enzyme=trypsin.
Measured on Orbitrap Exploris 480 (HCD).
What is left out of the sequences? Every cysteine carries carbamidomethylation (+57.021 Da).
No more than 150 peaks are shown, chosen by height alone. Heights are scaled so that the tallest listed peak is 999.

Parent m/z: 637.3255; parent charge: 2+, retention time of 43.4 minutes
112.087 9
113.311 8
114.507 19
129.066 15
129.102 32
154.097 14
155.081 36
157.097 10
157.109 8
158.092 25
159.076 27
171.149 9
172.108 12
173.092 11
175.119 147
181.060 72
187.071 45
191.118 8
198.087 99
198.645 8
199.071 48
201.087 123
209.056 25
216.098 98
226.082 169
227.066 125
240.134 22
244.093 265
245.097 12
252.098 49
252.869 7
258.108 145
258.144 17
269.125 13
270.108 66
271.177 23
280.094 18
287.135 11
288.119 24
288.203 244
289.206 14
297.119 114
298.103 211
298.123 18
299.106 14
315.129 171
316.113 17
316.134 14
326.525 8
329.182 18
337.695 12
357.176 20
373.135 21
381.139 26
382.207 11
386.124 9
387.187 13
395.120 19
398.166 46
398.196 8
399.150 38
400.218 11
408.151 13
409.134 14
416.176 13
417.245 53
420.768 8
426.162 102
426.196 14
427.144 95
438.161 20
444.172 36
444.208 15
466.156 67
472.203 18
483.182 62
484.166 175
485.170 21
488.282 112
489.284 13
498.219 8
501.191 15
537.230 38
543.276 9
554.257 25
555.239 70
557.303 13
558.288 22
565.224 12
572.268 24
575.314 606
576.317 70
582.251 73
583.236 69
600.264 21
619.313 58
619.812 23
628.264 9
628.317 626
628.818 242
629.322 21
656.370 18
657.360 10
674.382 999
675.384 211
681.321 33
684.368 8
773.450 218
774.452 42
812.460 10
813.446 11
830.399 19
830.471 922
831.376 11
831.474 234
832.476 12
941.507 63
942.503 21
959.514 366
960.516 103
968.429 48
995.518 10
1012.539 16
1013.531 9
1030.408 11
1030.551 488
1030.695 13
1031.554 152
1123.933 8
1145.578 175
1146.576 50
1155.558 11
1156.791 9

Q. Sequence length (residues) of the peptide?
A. Residues: 12.

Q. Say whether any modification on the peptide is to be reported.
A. None.

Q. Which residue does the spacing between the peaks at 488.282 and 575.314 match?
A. Measured gap 87.032 versus residue mass 87.032: a match to serine (S).

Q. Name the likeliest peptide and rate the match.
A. QDAEGVVSAELR, probability 99%

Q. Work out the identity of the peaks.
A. 112.087 (imm. R-NH3) | 129.102 (internal GV-CO) | 157.097 (internal GV) | 157.109 (y1-H2O) | 158.092 (y1-NH3) | 159.076 (internal SA) | 173.092 (internal AE-CO) | 175.119 (y1) | 187.071 (internal DA) | 201.087 (internal AE) | 216.098 (a2) | 226.082 (b2-H2O) | 227.066 (b2-NH3) | 240.134 (internal VSA-H2O) | 244.093 (b2) | 245.097 (b2 iso1) | 258.108 (internal AEG) | 258.144 (internal VSA) | 270.108 (internal SAE-H2O) | 271.177 (y2-NH3) | 287.135 (a3) | 288.119 (internal SAE) | 288.203 (y2) | 289.206 (y2 iso1) | 297.119 (b3-H2O) | 298.103 (b3-NH3) | 298.123 (b3-H2O iso1) | 299.106 (b3-NH3 iso1) | 315.129 (b3) | 316.113 (internal DAE) | 316.134 (b3 iso1) | 329.182 (y6-NH3++) | 337.695 (y6++) | 357.176 (internal AEGV) | 373.135 (internal DAEG) | 387.187 (internal VSAE) | 400.218 (y3-NH3) | 416.176 (a4) | 417.245 (y3) | 426.162 (b4-H2O) | 427.144 (b4-NH3) | 444.172 (b4) | 483.182 (b5-H2O) | 484.166 (b5-NH3) | 485.170 (b5-NH3 iso1) | 488.282 (y4) | 489.284 (y4 iso1) | 501.191 (b5) | 557.303 (y5-H2O) | 558.288 (y5-NH3) | 572.268 (a6) | 575.314 (y5) | 576.317 (y5 iso1) | 582.251 (b6-H2O) | 583.236 (b6-NH3) | 600.264 (b6) | 628.317 (precursor-H2O++) | 628.818 (precursor-H2O++ iso1) | 629.322 (precursor-H2O++ iso2) | 656.370 (y6-H2O) | 657.360 (y6-NH3) | 674.382 (y6) | 675.384 (y6 iso1) | 681.321 (b7-H2O) | 773.450 (y7) | 774.452 (y7 iso1) | 812.460 (y8-H2O) | 813.446 (y8-NH3) | 830.471 (y8) | 831.474 (y8 iso1) | 832.476 (y8 iso2) | 941.507 (y9-H2O) | 942.503 (y9-H2O iso1) | 959.514 (y9) | 960.516 (y9 iso1) | 968.429 (b10-H2O) | 1012.539 (y10-H2O) | 1030.551 (y10) | 1031.554 (y10 iso1) | 1145.578 (y11) | 1146.576 (y11 iso1)

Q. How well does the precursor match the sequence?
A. The theoretical m/z is 637.3228, which gives an error of +4.3 ppm.

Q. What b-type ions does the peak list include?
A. b2, b3, b4, b5 and b6.